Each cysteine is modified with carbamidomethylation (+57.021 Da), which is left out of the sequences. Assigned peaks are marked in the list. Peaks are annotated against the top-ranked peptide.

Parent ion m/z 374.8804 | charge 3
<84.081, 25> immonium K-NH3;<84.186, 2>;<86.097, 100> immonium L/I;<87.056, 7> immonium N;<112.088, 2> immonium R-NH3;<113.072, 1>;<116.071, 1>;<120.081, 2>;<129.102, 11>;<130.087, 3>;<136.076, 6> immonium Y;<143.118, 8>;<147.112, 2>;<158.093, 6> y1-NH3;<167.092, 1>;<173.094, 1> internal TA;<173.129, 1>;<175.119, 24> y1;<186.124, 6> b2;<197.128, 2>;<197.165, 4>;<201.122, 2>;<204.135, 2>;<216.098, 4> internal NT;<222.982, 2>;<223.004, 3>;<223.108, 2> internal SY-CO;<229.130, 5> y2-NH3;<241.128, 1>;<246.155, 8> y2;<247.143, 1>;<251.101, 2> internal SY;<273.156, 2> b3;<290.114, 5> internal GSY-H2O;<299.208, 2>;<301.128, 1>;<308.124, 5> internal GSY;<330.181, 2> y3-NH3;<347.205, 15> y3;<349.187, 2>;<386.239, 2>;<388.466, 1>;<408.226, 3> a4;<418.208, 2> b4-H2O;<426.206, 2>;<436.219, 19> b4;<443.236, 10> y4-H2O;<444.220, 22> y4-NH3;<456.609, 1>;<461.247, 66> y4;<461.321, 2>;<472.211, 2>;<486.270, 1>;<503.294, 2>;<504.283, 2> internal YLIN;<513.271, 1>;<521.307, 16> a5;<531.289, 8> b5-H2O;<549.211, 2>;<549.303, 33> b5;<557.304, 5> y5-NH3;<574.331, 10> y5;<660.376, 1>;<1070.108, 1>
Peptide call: KGSYLINTAR
Probability: 99%
Intensity explained: 85%
Cleavages seen: 8 of 9
Order not shown by the fragments: K1-G2

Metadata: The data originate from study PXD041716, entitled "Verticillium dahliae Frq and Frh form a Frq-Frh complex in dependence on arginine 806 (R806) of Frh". Species of origin: Verticillium dahliae JR2. The study tests whether the clock proteins Frq and Frh of the plant pathogenic fungus Verticillium dahliae form a complex, and whether this depends on arginine 806 of Frh. GFP pull-downs from strains expressing Frh-GFP or Frh(R806H)-GFP were compared with a wild-type control carrying free GFP, in three biological replicates. Conditions of this sample: strain: JR2; material: mycelium; medium: simulated xylem medium; time: 2 days; extract: GFP pull-down eluate. The protease used was trypsin. Data were collected on Q Exactive HF. Charge deconvolution was applied to those fragments whose charge was readable.